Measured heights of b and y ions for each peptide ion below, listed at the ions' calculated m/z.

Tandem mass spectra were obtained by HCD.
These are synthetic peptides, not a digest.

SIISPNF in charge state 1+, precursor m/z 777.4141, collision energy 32
201.123	310	b_2
280.129	240	y_2
314.207	130	b_3
377.182	999	y_3
401.239	60	b_4
464.214	310	y_4

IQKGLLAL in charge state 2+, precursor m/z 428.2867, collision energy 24
132.102	819	y_1
203.139	839	y_2
242.150	420	b_2
316.223	70	y_3
327.221	80	b_6^2+
362.739	380	b_7^2+
370.245	50	b_3
371.745	70	y_7^2+
427.266	40	b_4
486.329	30	y_5
540.350	230	b_5
614.424	999	y_6
653.434	649	b_6
724.472	859	b_7
742.482	669	y_7

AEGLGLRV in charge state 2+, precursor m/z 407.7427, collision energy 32
118.086	10	y_1
201.087	270	b_2
258.108	140	b_3
274.187	50	y_2
279.192	10	y_5^2+
387.271	40	y_3
444.293	490	y_4
557.377	100	y_5
614.398	999	y_6
743.441	80	y_7

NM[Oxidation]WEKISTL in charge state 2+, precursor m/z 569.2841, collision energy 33
132.102	438	y_1
233.150	612	y_2
262.086	999	b_2
320.182	71	y_3
409.697	20	b_6^2+
448.165	163	b_3
453.213	20	b_7^2+
512.263	41	y_8^2+
561.361	336	y_5
577.208	255	b_4
690.403	377	y_6
705.302	92	b_5
818.387	143	b_6
876.483	520	y_7
905.419	122	b_7
1006.466	31	b_8

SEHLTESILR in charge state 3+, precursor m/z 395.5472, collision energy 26
175.119	190	y_1
201.147	60	y_3^2+
217.082	40	b_2
244.663	50	y_4^2+
284.640	90	b_5^2+
288.203	999	y_2
349.161	50	b_6^2+
354.141	220	b_3
392.677	30	b_7^2+
401.287	450	y_3
449.219	10	b_8^2+
467.225	170	b_4
484.780	40	y_8^2+
488.319	919	y_4
549.301	20	y_9^2+
568.273	240	b_5
617.362	190	y_5
697.315	130	b_6
718.409	30	y_6
784.347	170	b_7
831.493	10	y_7

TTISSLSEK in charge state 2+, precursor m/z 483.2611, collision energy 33
147.113	130	y_1
203.103	390	b_2
276.155	110	y_2
363.187	360	y_3
382.213	10	y_7^2+
476.271	100	y_4
563.304	230	y_5
650.336	999	y_6
763.420	659	y_7
864.467	80	y_8

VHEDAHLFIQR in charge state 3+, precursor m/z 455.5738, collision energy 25
175.119	130	y_1
237.135	407	b_2
303.178	92	y_2
338.711	92	y_5^2+
345.154	666	b_6^2+
366.177	19	b_3
401.696	222	b_7^2+
407.240	148	y_6^2+
416.262	315	y_3
442.759	444	y_7^2+
475.230	37	b_8^2+
481.204	167	b_4
500.272	92	y_8^2+
552.241	185	b_5
563.330	999	y_4
564.793	962	y_9^2+
633.323	425	y_10^2+
676.414	537	y_5
689.300	240	b_6

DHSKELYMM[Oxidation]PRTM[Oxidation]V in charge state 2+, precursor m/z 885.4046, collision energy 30
253.093	999	b_2
340.125	360	b_3
468.220	110	b_4
597.263	260	b_5
619.323	330	y_5
710.347	220	b_6
715.846	60	y_11^2+
759.362	110	y_12^2+
766.359	130	y_6
827.891	260	y_13^2+
873.410	100	b_7
897.399	180	y_7
1004.451	100	b_8
1060.462	240	y_8
1151.486	50	b_9
1173.547	170	y_9
1302.589	160	y_10
1430.684	70	y_11
1517.716	50	y_12

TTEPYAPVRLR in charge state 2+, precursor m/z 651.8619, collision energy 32
175.119	180	y_1
203.103	80	b_2
288.203	30	y_2
320.716	30	y_5^2+
356.235	60	y_6^2+
429.198	10	b_4
437.767	10	y_7^2+
444.304	10	y_3
486.293	999	y_8^2+
550.814	140	y_9^2+
601.338	60	y_10^2+
640.425	160	y_5
663.298	20	b_6
711.462	70	y_6
874.526	50	y_7
971.578	170	y_8
1015.521	30	b_9
1100.621	50	y_9
1128.605	20	b_10

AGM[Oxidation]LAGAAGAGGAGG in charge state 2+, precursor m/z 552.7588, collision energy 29
129.066	180	b_2
133.061	999	y_2
204.098	260	y_3
261.119	160	y_4
276.101	519	b_3
318.141	380	y_5
389.178	360	y_6
446.199	430	y_7
460.222	430	b_5
517.237	689	y_8
588.274	400	y_9
645.295	260	y_10
659.318	220	b_8
716.332	360	y_11
787.377	120	b_10
844.398	80	b_11
901.420	490	b_12
972.457	90	b_13

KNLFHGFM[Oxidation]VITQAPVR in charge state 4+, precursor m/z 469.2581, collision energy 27
175.119	130	y_1
186.124	210	y_3^2+
221.642	30	y_4^2+
274.187	60	y_2
285.672	20	y_5^2+
320.682	10	b_5^2+
331.165	50	b_8^3+
336.195	40	y_6^2+
371.240	899	y_3
401.883	10	b_10^3+
422.727	130	b_7^2+
435.566	230	b_11^3+
442.277	579	y_4
496.245	709	b_8^2+
503.298	30	b_4
545.779	999	b_9^2+
570.336	410	y_5
589.324	30	y_10^2+
602.321	270	b_10^2+
640.357	40	b_5
652.845	110	b_11^2+
671.383	649	y_6
697.378	10	b_6
716.874	90	b_12^2+
752.392	20	b_13^2+
784.468	10	y_7
844.446	10	b_7
991.482	20	b_8
1090.550	30	b_9
1203.634	10	b_10

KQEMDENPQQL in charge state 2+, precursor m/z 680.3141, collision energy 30
132.102	50	y_1
257.161	30	b_2
260.160	280	y_2
386.203	60	b_3
388.219	20	y_3
438.182	30	b_7^2+
485.272	350	y_4
486.708	160	b_8^2+
517.244	100	b_4
550.737	80	b_9^2+
599.315	40	y_5
614.767	180	b_10^2+
632.271	140	b_5
761.313	200	b_6
875.356	999	b_7
1100.468	390	b_9
1228.526	20	b_10